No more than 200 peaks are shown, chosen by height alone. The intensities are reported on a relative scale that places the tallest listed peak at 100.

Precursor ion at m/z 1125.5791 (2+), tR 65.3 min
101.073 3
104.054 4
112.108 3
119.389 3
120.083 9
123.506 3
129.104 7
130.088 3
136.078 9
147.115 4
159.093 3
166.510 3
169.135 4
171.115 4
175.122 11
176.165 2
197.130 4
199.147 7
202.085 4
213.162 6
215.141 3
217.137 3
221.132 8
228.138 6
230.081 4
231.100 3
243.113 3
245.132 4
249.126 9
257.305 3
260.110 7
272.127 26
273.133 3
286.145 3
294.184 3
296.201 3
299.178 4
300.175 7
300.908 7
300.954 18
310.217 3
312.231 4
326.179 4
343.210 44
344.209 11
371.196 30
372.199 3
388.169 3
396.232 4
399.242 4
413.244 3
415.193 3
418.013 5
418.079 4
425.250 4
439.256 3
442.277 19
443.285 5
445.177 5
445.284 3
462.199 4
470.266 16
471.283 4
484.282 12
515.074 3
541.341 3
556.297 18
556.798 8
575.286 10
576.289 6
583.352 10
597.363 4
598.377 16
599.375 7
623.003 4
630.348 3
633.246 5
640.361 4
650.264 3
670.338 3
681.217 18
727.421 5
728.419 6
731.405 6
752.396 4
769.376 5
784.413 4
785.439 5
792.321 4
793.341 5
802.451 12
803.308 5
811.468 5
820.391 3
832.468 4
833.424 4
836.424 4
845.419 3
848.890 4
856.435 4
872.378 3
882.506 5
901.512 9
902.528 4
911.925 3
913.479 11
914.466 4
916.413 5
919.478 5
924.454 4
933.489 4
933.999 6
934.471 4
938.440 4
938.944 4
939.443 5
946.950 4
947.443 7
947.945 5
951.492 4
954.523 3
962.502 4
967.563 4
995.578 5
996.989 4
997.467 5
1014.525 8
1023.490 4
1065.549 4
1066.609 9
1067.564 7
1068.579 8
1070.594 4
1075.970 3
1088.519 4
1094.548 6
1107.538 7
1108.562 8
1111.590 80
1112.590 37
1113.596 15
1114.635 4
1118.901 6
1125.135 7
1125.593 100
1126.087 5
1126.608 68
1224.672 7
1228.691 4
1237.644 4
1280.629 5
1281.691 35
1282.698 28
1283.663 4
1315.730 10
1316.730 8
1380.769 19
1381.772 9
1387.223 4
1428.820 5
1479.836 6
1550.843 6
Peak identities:
101.07 Imm-Q
175.12 y1
286.15 internal EGV
296.20 internal VVP
326.18 y3-NH3
343.21 y3
344.21 y3 13C
425.25 y4-NH3
442.28 y4
443.29 y4 13C
541.34 y5
556.30 y11 2+
556.80 y11 2+ 13C
598.38 y6
599.38 y6 13C
727.42 y7
731.41 y15-H2O 2+
856.44 y8
913.48 y9
954.52 y19 2+
1014.53 y10
1094.55 y11-NH3
1111.59 y11
1112.59 y11 13C
1113.60 y11 13C2
1224.67 y12
1281.69 y13
1282.70 y13 13C
1380.77 y14
1381.77 y14 13C
1479.84 y15
1550.84 y16
Matches: {"IDNDNQAVVGLPTGEEGVVPAR": 0.99}
Error: +6.6 ppm
Explained intensity: 34%
Protein: 30S ribosomal protein S1 (rpsA, A0AB35G0T7)
Position in protein: 32-53
Protein's organism: Leuconostoc gelidum
Neutral mass: 2249.144 Da
Termini: one end was not made by the enzyme

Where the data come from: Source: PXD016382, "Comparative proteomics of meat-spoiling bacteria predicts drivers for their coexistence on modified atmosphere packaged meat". The sample: material: bacterial cells; medium: meat simulation medium; time: exponential growth phase. Digestion protease: trypsin. Acquisition details: instrument Q Exactive HF-X, fragmentation HCD.